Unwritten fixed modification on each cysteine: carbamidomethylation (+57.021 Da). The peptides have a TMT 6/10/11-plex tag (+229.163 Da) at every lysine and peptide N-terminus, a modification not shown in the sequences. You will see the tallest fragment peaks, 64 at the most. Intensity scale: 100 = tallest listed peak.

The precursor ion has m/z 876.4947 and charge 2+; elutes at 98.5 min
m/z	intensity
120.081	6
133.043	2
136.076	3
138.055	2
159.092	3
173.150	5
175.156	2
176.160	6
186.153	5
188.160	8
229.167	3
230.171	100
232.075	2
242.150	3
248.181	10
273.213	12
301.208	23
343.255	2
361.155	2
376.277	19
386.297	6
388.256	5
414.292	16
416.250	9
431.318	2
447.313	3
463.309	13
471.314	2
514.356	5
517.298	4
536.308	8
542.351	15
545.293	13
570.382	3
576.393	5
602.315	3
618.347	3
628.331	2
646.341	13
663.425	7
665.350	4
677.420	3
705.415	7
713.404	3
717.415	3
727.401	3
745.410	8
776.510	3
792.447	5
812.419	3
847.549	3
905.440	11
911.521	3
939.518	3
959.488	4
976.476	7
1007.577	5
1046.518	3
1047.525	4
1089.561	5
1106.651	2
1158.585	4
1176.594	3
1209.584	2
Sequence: WETVCALSISK
P(correct): 99%
Modifications: only the fixed ones
Theoretical neutral mass: 1750.9693 Da
Intensity explained: 56%
Cleavages seen: 10 of 10
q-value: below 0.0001
Measured neutral mass: 1750.975 Da
Residues the ladder does not order: none
Peaks accounted for:
120.081	6	unknown
133.043	2	Imm-C(cam)
136.076	3	unknown
138.055	2	unknown
159.092	3	Imm-W
173.150	5	unknown
175.156	2	unknown
176.160	6	unknown
186.153	5	unknown
188.160	8	unknown
229.167	3	unknown
230.171	100	tag ion
232.075	2	unknown
242.150	3	unknown
248.181	10	unknown
273.213	12	unknown
301.208	23	unknown
343.255	2	unknown
361.155	2	internal TVC
376.277	19	y1
386.297	6	unknown
388.256	5	a1
414.292	16	unknown
416.250	9	b1
431.318	2	unknown
447.313	3	unknown
463.309	13	y2
471.314	2	unknown
514.356	5	unknown
517.298	4	a2
536.308	8	unknown
542.351	15	unknown
545.293	13	b2
570.382	3	unknown
576.393	5	y3
602.315	3	unknown
618.347	3	a3
628.331	2	b3-H2O
646.341	13	b3
663.425	7	y4
665.350	4	unknown
677.420	3	unknown
705.415	7	unknown
713.404	3	unknown
717.415	3	a4
727.401	3	b4-H2O
745.410	8	b4
776.510	3	y5
792.447	5	unknown
812.419	3	unknown
847.549	3	y6
905.440	11	b5
911.521	3	unknown
939.518	3	unknown
959.488	4	unknown
976.476	7	b6
1007.577	5	y7
1046.518	3	unknown
1047.525	4	unknown
1089.561	5	b7
1106.651	2	y8
1158.585	4	b8-H2O
1176.594	3	b8
1209.584	2	unknown

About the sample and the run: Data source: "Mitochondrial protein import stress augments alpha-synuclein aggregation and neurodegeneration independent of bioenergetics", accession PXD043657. The sample comes from Mus musculus. Conditions of this sample: material: spinal cord, Triton X-100 insoluble fraction; extract: 0.5% Triton X-100 insoluble fraction. Digest: trypsin. MS used: Orbitrap Fusion Lumos.